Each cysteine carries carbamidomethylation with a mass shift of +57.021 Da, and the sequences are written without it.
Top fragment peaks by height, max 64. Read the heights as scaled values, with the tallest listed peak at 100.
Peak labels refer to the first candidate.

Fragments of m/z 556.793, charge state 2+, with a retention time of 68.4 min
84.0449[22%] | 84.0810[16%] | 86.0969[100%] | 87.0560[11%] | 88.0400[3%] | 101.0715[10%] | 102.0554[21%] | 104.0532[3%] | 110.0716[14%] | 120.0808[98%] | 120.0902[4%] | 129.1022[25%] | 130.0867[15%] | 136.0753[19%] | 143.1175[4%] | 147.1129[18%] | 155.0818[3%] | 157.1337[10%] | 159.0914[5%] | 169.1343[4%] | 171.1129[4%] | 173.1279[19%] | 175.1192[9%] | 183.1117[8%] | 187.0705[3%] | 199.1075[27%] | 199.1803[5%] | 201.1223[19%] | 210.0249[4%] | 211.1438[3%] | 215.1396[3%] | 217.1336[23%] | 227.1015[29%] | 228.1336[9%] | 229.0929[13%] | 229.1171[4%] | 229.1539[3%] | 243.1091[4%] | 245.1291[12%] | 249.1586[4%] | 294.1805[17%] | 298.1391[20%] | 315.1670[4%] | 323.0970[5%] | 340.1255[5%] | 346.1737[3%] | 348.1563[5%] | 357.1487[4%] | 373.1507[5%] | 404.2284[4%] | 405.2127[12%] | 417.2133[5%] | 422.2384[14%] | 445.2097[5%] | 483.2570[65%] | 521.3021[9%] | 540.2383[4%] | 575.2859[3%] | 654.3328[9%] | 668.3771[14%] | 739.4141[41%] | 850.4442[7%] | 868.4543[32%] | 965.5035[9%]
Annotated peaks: {"147.1129": "y1", "294.1805": "y2", "422.2384": "y3", "521.3021": "y4", "668.3771": "y5", "739.4141": "y6", "868.4543": "y7", "965.5035": "y8", "483.2570": "y8^2", "245.1291": "b2", "445.2097": "b4", "129.1022": "y1-H2O", "130.0867": "y1-NH3", "404.2284": "y3-H2O", "405.2127": "y3-NH3", "850.4442": "y7-H2O", "217.1336": "a2", "346.1737": "a3", "417.2133": "a4", "199.1075": "int PE-CO", "227.1015": "int PE", "228.1336": "int VQ", "298.1391": "int PEA", "348.1563": "int EAF", "84.0449": "imm E-H2O", "84.0810": "imm K-NH3", "101.0715": "imm Q", "102.0554": "imm E", "120.0808": "imm F"}
Top candidate: FPEAFVQFK
Conf.: high
Modified residues: none; Bonds covered: 8 of 8; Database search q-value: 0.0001; Stretches of unproven order: none

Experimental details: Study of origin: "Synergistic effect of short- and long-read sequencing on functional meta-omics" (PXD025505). The study compares short-read, long-read and hybrid metagenomic assemblies for gene and protein prediction. For one human fecal sample from a healthy volunteer, metatranscriptomic and metaproteomic data were used to check the metagenome-based protein predictions. The single metaproteomic run is searched against the predicted protein databases. Experimental condition: organism: human gut metagenome; material: feces; clinical group: healthy; extract: protein fraction from sequential DNA/RNA/protein extraction, in-gel tryptic digest. Digestion: trypsin. MS used: Q Exactive HF.